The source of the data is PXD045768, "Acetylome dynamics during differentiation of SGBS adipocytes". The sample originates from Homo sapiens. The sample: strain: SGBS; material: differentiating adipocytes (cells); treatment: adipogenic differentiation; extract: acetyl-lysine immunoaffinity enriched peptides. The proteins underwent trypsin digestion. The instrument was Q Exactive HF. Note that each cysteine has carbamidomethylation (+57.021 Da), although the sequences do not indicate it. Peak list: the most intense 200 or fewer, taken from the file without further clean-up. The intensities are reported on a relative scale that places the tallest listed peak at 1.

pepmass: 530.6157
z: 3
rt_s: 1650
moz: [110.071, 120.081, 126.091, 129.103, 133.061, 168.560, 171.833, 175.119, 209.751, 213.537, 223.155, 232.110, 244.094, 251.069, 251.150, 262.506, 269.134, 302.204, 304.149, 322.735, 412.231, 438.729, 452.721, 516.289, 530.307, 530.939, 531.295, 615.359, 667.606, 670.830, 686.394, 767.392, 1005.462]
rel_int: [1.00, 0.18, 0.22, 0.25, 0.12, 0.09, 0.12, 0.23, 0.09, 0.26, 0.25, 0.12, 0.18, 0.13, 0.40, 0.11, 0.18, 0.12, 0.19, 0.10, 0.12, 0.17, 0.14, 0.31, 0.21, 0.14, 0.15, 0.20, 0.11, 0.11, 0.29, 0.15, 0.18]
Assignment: HLCVIGSHAVNGVAR
ID confidence: probable
Explained intensity: 47%
Bonds covered: 6 of 14
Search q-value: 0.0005
Taxon: Homo sapiens
Annotated peaks: {"110.07": "immonium H", "175.12": "y1", "223.16": "a2", "251.15": "b2", "412.23": "y8 2+", "452.72": "b8 2+", "516.29": "y5", "615.36": "y6", "686.39": "y7", "767.39": "b7"}